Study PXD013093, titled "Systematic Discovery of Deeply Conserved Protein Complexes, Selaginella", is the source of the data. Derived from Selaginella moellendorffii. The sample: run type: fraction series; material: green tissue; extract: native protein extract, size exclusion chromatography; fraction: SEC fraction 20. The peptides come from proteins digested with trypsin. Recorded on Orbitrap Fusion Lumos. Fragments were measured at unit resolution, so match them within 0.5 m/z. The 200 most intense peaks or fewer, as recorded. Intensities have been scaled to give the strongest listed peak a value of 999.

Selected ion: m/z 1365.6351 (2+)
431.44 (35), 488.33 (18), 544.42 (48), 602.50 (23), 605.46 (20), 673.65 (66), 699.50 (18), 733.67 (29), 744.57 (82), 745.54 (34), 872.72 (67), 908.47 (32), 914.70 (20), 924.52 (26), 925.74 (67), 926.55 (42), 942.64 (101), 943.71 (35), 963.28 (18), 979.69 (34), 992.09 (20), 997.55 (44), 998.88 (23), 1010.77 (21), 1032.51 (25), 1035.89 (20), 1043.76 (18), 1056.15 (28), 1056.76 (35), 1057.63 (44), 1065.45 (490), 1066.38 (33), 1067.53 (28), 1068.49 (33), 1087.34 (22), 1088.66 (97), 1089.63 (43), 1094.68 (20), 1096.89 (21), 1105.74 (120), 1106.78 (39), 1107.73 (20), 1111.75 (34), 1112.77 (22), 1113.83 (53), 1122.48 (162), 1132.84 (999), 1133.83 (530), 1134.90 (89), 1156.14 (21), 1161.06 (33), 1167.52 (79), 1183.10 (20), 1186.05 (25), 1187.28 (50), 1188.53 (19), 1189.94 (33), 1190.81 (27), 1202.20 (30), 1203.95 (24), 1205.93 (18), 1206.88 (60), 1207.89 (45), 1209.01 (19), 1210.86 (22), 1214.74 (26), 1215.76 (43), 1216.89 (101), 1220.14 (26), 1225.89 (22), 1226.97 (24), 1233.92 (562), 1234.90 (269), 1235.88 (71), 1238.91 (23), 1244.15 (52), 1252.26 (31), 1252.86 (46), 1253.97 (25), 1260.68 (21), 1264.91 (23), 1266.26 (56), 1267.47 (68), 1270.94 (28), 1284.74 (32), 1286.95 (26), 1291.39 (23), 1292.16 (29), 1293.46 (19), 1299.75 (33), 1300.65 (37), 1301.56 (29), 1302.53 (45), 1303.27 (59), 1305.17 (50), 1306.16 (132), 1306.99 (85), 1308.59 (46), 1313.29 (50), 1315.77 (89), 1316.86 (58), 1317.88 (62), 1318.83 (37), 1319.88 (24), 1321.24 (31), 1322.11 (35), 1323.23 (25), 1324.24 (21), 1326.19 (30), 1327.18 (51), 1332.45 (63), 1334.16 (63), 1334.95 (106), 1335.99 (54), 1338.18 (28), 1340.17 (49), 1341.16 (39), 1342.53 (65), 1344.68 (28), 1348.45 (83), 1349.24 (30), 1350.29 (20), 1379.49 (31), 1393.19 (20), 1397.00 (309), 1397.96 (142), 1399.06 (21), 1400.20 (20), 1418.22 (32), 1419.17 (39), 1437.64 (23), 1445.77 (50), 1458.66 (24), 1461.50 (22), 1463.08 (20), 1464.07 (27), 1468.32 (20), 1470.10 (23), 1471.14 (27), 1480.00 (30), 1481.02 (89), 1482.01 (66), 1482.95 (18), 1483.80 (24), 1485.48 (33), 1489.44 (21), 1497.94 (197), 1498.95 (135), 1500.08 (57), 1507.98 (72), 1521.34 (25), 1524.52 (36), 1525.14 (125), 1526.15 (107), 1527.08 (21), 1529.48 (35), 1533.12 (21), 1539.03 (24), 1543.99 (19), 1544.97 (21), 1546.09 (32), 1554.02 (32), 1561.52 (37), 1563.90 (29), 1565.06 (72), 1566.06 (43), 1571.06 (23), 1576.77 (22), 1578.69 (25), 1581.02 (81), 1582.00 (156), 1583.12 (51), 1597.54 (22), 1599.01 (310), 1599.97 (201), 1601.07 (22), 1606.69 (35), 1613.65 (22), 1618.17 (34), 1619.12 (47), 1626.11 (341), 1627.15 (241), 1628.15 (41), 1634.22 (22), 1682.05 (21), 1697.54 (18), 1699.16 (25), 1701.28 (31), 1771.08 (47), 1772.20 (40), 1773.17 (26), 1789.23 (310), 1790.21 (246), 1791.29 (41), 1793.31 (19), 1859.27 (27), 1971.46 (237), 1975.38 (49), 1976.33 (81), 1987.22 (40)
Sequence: NIMENPGWYTQYTPYQAEIAQGR, near certain
Modifications: none; Cleavages seen: 13 of 22; Observed mass: 2729.256 Da; Order not fixed by the main ion series: N1-E4, P6-W8, E18-I19, A20-R23
Interpreted peaks: 431.44: y4+, 602.50: b5+, 673.65: y6+, 744.57: y7+, 745.54: y7+ isotope, 872.72: y8+, 925.74: b8-NH3+, 926.55: b8-NH3+ isotope, 942.64: b8+, 943.71: b8+ isotope, 1035.89: y9+, 1065.45: y18++, 1088.66: b9-NH3+, 1089.63: b9-NH3+ isotope, 1105.74: b9+, 1106.78: b9+ isotope, 1122.48: y19++, 1132.84: y10+, 1133.83: y10+ isotope, 1206.88: b10+, 1207.89: b10+ isotope, 1216.89: y11-NH3+, 1233.92: y11+, 1234.90: y11+ isotope, 1317.88: b11-NH3+, 1318.83: b11-NH3+ isotope, 1334.95: b11+, 1335.99: b11+ isotope, 1397.00: y12+, 1397.96: y12+ isotope, 1480.00: b12-H2O+, 1481.02: b12-NH3+, 1482.01: b12-NH3+ isotope, 1497.94: b12+, 1498.95: b12+ isotope, 1507.98: y13-NH3+, 1525.14: y13+, 1526.15: y13+ isotope, 1581.02: b13-H2O+, 1582.00: b13-NH3+, 1583.12: b13-NH3+ isotope, 1599.01: b13+, 1599.97: b13+ isotope, 1626.11: y14+, 1627.15: y14+ isotope, 1771.08: y15-H2O+, 1789.23: y15+, 1790.21: y15+ isotope, 1987.22: b16+